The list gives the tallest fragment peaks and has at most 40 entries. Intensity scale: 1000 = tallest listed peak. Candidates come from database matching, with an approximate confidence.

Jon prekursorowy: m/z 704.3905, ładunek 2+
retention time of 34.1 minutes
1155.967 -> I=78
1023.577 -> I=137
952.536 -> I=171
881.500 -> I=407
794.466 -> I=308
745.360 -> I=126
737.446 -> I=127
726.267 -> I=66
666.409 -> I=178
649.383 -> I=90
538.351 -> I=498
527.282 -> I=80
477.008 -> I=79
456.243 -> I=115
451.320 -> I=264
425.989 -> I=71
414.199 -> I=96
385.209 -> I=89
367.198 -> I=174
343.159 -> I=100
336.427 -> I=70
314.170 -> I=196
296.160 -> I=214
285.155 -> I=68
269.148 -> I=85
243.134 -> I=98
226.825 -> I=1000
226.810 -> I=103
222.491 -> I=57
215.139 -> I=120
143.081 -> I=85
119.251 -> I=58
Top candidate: EIAAAASGAQSK[+304.2071] (confidence 99%)
Molecular formula: C53[13C]7H103N15[15N]2O21 | Theoretical neutral mass: 1406.7690 Da | Precursor error: -1.8 ppm | Bonds covered: 10 of 11 | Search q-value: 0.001 | Measured neutral mass: 1406.766 Da | Residues whose order the peaks leave open: E1-I2
Explained peaks: 538.351: y2; 881.500: y6; 794.466: y5; 451.320: y1; 296.160: b3-H2O; 314.170: b3; 666.409: y3; 367.198: b4-H2O; 952.536: y7; 1023.577: y8; 737.446: y4; 215.139: a2; 456.243: b5; 243.134: b2; 649.383: y3-NH3; 385.209: b4; 143.081: int AA; 527.282: b6; 285.155: int AAAA

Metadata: The digest was prepared with trypsin. Instrument used: Orbitrap Fusion Lumos.